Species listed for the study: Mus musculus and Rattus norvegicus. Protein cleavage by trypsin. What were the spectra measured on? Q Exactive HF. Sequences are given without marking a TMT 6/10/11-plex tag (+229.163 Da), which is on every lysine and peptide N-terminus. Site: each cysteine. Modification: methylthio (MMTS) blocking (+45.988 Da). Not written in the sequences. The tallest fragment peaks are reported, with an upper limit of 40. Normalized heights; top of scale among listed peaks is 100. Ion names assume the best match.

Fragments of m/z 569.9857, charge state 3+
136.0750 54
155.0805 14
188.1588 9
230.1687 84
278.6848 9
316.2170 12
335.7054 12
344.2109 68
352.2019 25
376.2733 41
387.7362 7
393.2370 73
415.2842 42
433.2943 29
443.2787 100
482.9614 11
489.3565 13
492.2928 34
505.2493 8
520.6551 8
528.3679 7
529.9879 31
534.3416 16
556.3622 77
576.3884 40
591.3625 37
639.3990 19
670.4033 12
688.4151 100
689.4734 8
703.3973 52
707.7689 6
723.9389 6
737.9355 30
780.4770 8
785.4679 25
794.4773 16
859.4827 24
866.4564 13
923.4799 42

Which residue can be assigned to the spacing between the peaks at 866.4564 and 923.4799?
Gap of 57.0235 observed, consistent with residue mass 57.0215 for glycine (G).

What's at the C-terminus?
Lysine (K).

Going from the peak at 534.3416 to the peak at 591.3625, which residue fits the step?
Observed difference: 57.0209. Matching residue: glycine (G). Residue mass: 57.0215.

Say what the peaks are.
136.08 -> Y immonium; 155.08 -> GP internal; 230.17 -> intact tag; 316.22 -> a1; 335.71 -> y5-18(2+); 344.21 -> b1; 376.27 -> y1; 393.24 -> y6(2+); 415.28 -> a2; 433.29 -> y2; 443.28 -> b2; 528.37 -> a3; 534.34 -> y3; 556.36 -> b3; 591.36 -> y4; 639.40 -> b4-64; 670.40 -> y5-18; 688.42 -> y5; 703.40 -> b4; 785.47 -> y6; 859.48 -> b6-64; 866.46 -> b5; 923.48 -> b6

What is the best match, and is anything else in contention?
NVLM(ox)YGPPGTGK (near certain, 99%)

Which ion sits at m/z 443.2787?
m/z 443.2787 represents b2, namely the first 2 residues (NV), charge 1+.

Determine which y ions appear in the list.
y1, y2, y3, y4, y5 and y6.